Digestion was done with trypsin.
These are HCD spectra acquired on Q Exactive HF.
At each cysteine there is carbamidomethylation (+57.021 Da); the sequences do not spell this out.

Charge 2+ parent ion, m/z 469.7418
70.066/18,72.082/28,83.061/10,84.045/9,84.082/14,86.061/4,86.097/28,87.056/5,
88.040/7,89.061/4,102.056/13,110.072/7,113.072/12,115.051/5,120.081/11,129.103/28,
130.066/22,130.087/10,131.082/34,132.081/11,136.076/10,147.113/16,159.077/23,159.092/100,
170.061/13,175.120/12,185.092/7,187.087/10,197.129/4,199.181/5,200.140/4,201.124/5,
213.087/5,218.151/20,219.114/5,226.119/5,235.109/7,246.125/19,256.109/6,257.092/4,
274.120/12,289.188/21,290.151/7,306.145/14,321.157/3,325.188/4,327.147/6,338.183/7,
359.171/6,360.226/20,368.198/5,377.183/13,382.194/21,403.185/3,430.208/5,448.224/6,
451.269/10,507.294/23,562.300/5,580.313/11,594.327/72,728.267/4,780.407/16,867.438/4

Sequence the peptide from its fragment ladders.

With m/z 469.7418 and charge 2+, the precursor has a neutral mass of 937.469 Da.

y ladder (C-terminus first), start = water + proton (19.018):
y1 147.113: +128.095 = K
y2 218.151: +71.038 = A
y3 289.188: +71.037 = A
y4 360.226: +71.038 = A
y5 507.294: +147.068 = F
y6 594.327: +87.033 = S
y7 780.407: +186.080 = W
y8 867.438: +87.031 = S
Taking the last y ion from MH+ leaves 71.04 = A

The peptide matched here is ASWSFAAAK; its mass is calculated as 937.466 Da.

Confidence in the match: 99%
Fragment ions: 147.113 [y1]; 218.151 [y2]; 289.188 [y3]; 360.226 [y4]; 507.294 [y5]; 594.327 [y6]; 780.407 [y7]; 867.438 [y8]; 159.077 [b2]; 129.103 [y1-H2O]; 130.087 [y1-NH3]; 200.140 [y2-H2O]; 201.124 [y2-NH3]; 382.194 [y7-NH3²⁺]; 327.147 [b3-H2O]; 131.082 [a2]; 219.114 [internal-FA]; 235.109 [internal-SF]; 246.125 [internal-SW-CO]; 256.109 [internal-SW-H2O]; 274.120 [internal-SW]; 290.151 [internal-FAA]; 306.145 [internal-SFA]; 377.183 [internal-SFAA]; 84.082 [K-NH3 immonium]; 120.081 [F immonium]; 159.092 [W immonium]